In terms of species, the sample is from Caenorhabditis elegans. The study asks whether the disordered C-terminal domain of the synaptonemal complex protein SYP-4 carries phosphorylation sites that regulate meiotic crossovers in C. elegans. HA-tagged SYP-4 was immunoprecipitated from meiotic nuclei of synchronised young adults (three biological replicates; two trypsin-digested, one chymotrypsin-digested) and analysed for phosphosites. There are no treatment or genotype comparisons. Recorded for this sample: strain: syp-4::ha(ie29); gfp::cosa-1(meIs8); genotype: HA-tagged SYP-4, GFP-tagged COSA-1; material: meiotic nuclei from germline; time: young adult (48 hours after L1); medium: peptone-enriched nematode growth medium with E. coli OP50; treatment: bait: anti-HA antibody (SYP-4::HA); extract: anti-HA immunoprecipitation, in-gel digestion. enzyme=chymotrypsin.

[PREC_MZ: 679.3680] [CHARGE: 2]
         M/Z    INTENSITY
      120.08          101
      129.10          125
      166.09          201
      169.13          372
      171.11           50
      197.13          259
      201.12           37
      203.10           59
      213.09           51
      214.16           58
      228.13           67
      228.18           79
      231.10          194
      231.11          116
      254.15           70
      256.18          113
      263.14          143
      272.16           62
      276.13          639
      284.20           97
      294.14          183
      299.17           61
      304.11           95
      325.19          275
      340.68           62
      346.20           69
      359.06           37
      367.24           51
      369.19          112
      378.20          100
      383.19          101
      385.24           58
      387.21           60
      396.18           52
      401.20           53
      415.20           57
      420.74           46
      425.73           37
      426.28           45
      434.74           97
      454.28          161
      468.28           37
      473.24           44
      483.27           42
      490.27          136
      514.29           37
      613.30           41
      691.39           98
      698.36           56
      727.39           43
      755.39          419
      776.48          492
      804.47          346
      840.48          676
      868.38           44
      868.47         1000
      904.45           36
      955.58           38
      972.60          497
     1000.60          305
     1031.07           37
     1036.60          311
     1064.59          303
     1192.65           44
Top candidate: RVPTPM(+15.99)GLPVQF [0.99]
Mods: oxidation on M6; Elemental formula: C62H100N16O16S; Monoisotopic mass: 1356.7224 Da; Precursor mass error: -0.7 ppm; Protein: Vitellogenin-6 (vit-6, P18948); Species: Caenorhabditis elegans; Measured neutral mass: 1356.721 Da; Order not fixed by the main ion series: R1-V2, P3-T4, P5-M6
Fragment assignments: 868.47 b8; 840.48 a8; 276.13 y2-H2O; 755.39 b7; 804.47 b8-CH4SO; 1036.60 a10; 1000.60 b10-CH4SO; 1064.59 b10; 325.19 internal-PVQ; 166.09 y1; 294.14 y2; 454.28 b4; 490.27 y4; 256.18 b2; 369.19 b7-H2O++; 120.08 imm F; 378.20 b7++; 691.39 b7-CH4SO; 434.74 b8++; 228.18 a2; 340.68 b6-H2O++; 415.20 internal-PM(+15.99)GL; 698.36 b6; 367.24 internal-GLPV; 426.28 a4; 1192.65 b11; 473.24 y4-NH3; 727.39 a7; 483.27 b9++; 613.30 internal-PTPM(+15.99)GL; 425.73 b8-H2O++; 904.45 y8